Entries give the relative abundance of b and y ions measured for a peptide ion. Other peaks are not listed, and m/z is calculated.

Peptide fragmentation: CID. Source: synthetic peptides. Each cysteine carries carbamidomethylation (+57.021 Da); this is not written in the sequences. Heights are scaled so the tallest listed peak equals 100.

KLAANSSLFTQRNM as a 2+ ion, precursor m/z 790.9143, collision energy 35
726.867, 100 "y_13^2+" | 1339.642, 63 "y_12" | 649.309, 62 "y_5" | 1083.525, 56 "y_9" | 716.389, 51 "b_13^2+" | 996.493, 49 "y_8" |
1197.568, 48 "y_10" | 1268.605, 38 "y_11" | 796.377, 32 "y_6" | 909.461, 27 "y_7" | 932.520, 26 "b_9" | 659.367, 25 "b_12^2+" |
1452.726, 24 "y_13" | 548.261, 19 "y_4" | 420.202, 18 "y_3" | 1033.568, 11 "b_10" | 1161.626, 11 "b_11" | 384.261, 8 "b_4" |
672.367, 8 "b_7" | 585.336, 7 "b_6" | 313.223, 6 "b_3" | 634.806, 6 "y_11^2+" | 498.303, 5 "b_5" | 242.186, 3 "b_2" |
542.266, 3 "y_9^2+" | 599.288, 3 "y_10^2+" | 1317.727, 3 "b_12" | 455.234, 2 "y_7^2+" | 498.750, 2 "y_8^2+" | 517.287, 2 "b_10^2+" |
581.317, 2 "b_11^2+" | 264.101, 1 "y_2" | 670.325, 1 "y_12^2+"

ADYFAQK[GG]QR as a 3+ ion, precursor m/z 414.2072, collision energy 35
527.775, 100 "y_7^2+" | 372.709, 25 "y_5^2+" | 446.243, 22 "y_6^2+" | 585.289, 17 "y_8^2+" | 187.071, 11 "b_2" | 273.161, 6 "y_3^2+" |
303.178, 6 "y_2" | 337.191, 5 "y_4^2+" | 545.315, 4 "y_3" | 350.135, 3 "b_3" | 568.240, 3 "b_5" | 175.119, 2 "y_1" |
469.722, 2 "b_7^2+" | 497.203, 2 "b_4" | 533.751, 2 "b_8^2+" | 744.411, 2 "y_5" | 673.374, 1 "y_4" | 696.299, 1 "b_6"

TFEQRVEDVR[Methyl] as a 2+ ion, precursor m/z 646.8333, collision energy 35
1005.464, 100 "b_8" | 288.203, 60 "y_2" | 458.254, 7 "y_7^2+" | 189.135, 2 "y_1" | 522.775, 2 "y_8^2+" | 532.273, 2 "y_4" |
631.341, 2 "y_5" | 890.437, 2 "b_7" | 1104.532, 2 "b_9" | 394.225, 1 "y_6^2+" | 403.230, 1 "y_3" | 552.770, 1 "b_9^2+"

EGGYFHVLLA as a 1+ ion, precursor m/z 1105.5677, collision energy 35
1016.520, 100 "b_9" | 903.436, 52 "b_8" | 790.352, 49 "b_7" | 691.283, 11 "b_6" | 552.350, 4 "y_5" | 919.504, 2 "y_8" |
976.525, 2 "y_9" | 699.419, 1 "y_6"

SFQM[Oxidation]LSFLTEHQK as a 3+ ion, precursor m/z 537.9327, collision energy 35
689.345, 100 "y_11^2+" | 206.619, 28 "y_3^2+" | 625.316, 19 "y_10^2+" | 235.108, 12 "b_2" | 495.256, 6 "y_8^2+" | 642.321, 6 "y_5" |
510.202, 5 "b_4" | 551.798, 5 "y_9^2+" | 451.740, 3 "y_7^2+" | 857.386, 3 "b_7" | 378.206, 2 "y_6^2+" | 412.230, 2 "y_3" |
669.313, 2 "b_11^2+" | 755.405, 2 "y_6" | 762.879, 2 "y_12^2+" | 275.171, 1 "y_2" | 623.286, 1 "b_5" | 710.318, 1 "b_6"

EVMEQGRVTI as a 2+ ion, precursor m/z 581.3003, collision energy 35
515.753, 100 "b_9^2+" | 545.341, 56 "y_5" | 467.245, 44 "y_8^2+" | 929.451, 43 "b_8" | 233.150, 36 "y_2" | 673.399, 34 "y_6" |
802.442, 25 "y_7" | 933.482, 23 "y_8" | 465.229, 13 "b_8^2+" | 830.383, 13 "b_7" | 674.281, 12 "b_6" | 617.260, 10 "b_5" |
401.725, 9 "y_7^2+" | 489.201, 9 "b_4" | 229.118, 8 "b_2" | 332.218, 8 "y_3" | 1030.499, 8 "b_9" | 488.319, 5 "y_4" |
516.779, 5 "y_9^2+" | 360.159, 4 "b_3"

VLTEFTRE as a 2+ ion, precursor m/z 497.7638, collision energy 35
782.368, 100 "y_6" | 213.160, 30 "b_2" | 552.278, 27 "y_4" | 391.688, 20 "y_6^2+" | 681.320, 16 "y_5" | 405.209, 10 "y_3" |
424.237, 10 "b_7^2+" | 847.467, 10 "b_7" | 314.207, 8 "b_3" | 443.250, 7 "b_4" | 304.162, 6 "y_2" | 448.230, 6 "y_7^2+" |
590.318, 4 "b_5" | 895.452, 3 "y_7" | 148.060, 2 "y_1" | 691.366, 2 "b_6"

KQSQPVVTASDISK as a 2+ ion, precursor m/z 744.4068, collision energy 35
1016.562, 100 "y_10" | 1231.653, 44 "y_12" | 721.373, 35 "y_7" | 671.354, 28 "b_13^2+" | 1141.585, 21 "b_11" | 820.441, 19 "y_8" |
767.441, 15 "b_7" | 1254.669, 13 "b_12" | 620.325, 11 "y_6" | 680.359, 11 "y_13^2+" | 1359.711, 10 "y_13" | 347.229, 9 "y_3" |
549.288, 8 "y_5" | 668.373, 7 "b_6" | 1144.621, 7 "y_11" | 1341.701, 7 "b_13" | 472.251, 6 "b_4" | 868.489, 6 "b_8" |
234.145, 5 "y_2" | 344.193, 5 "b_3" | 939.526, 5 "b_9" | 919.509, 4 "y_9" | 257.161, 3 "b_2" | 462.256, 3 "y_4" |
508.785, 3 "y_10^2+" | 1026.558, 3 "b_10" | 571.296, 2 "b_11^2+" | 616.330, 2 "y_12^2+" | 627.838, 2 "b_12^2+" | 470.267, 1 "b_9^2+" |
569.304, 1 "b_5"

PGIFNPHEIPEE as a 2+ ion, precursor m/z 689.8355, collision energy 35
1005.515, 100 "b_9" | 374.156, 49 "y_3" | 616.282, 22 "y_5" | 892.431, 18 "b_8" | 641.309, 11 "y_11^2+" | 850.394, 11 "y_7" |
487.240, 10 "y_4" | 763.389, 9 "b_7" | 753.341, 7 "y_6" | 529.277, 5 "b_5" | 446.719, 4 "b_8^2+" | 503.261, 4 "b_9^2+" |
551.788, 4 "b_10^2+" | 964.437, 3 "y_8" | 1111.505, 3 "y_9" | 268.166, 2 "b_3" | 277.103, 2 "y_2" | 415.234, 2 "b_4" |
556.256, 2 "y_9^2+" | 626.330, 2 "b_6" | 1231.611, 2 "b_11"

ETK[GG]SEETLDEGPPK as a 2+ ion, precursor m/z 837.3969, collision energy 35
1201.558, 100 "y_11" | 722.352, 67 "y_12^2+" | 527.282, 63 "y_5" | 642.309, 61 "y_6" | 398.240, 53 "y_4" | 856.441, 51 "y_8" |
985.484, 51 "y_9" | 1114.526, 44 "y_10" | 755.393, 35 "y_7" | 341.218, 28 "y_3" | 473.235, 27 "b_3" | 1147.511, 22 "b_9" |
772.876, 19 "y_13^2+" | 1276.554, 16 "b_10" | 1032.484, 14 "b_8" | 1333.575, 11 "b_11" | 764.344, 9 "b_13^2+" | 689.310, 8 "b_5" |
818.353, 8 "b_6" | 919.400, 5 "b_7" | 244.166, 3 "y_2" | 560.267, 3 "b_4" | 667.291, 2 "b_11^2+" | 1430.628, 2 "b_12" |
638.781, 1 "b_10^2+" | 715.818, 1 "b_12^2+" | 1443.696, 1 "y_12" | 1527.681, 1 "b_13"

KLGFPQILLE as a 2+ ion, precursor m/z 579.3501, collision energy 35
446.276, 100 "b_4" | 897.556, 80 "b_8" | 712.424, 55 "y_6" | 1010.640, 45 "b_9" | 505.823, 36 "b_9^2+" | 261.145, 34 "y_2" |
784.472, 30 "b_7" | 449.281, 14 "b_8^2+" | 374.229, 10 "y_3" | 671.388, 8 "b_6" | 487.313, 5 "y_4" | 543.329, 4 "b_5" |
916.514, 4 "y_8" | 242.186, 3 "b_2" | 859.492, 2 "y_7" | 392.739, 1 "b_7^2+"

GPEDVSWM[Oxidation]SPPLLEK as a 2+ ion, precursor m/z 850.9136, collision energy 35
1203.608, 100 "y_10" | 696.429, 72 "y_6" | 783.461, 62 "y_7" | 1116.576, 37 "y_9" | 930.496, 35 "y_8" | 1312.588, 29 "b_12" |
1005.398, 25 "b_9" | 389.239, 23 "y_3" | 498.219, 22 "b_5" | 1425.672, 20 "b_13" | 1554.714, 17 "b_14" | 918.366, 16 "b_8" |
1302.676, 15 "y_11" | 399.151, 11 "b_4" | 585.251, 10 "b_6" | 1417.703, 10 "y_12" | 771.331, 9 "b_7" | 822.403, 9 "y_14^2+" |
599.376, 8 "y_5" | 276.155, 4 "y_2" | 1102.451, 4 "b_10" | 284.124, 3 "b_3" | 773.877, 3 "y_13^2+" | 651.842, 2 "y_11^2+" |
1546.746, 2 "y_13" | 502.324, 1 "y_4" | 602.308, 1 "y_10^2+" | 709.355, 1 "y_12^2+" | 1199.504, 1 "b_11"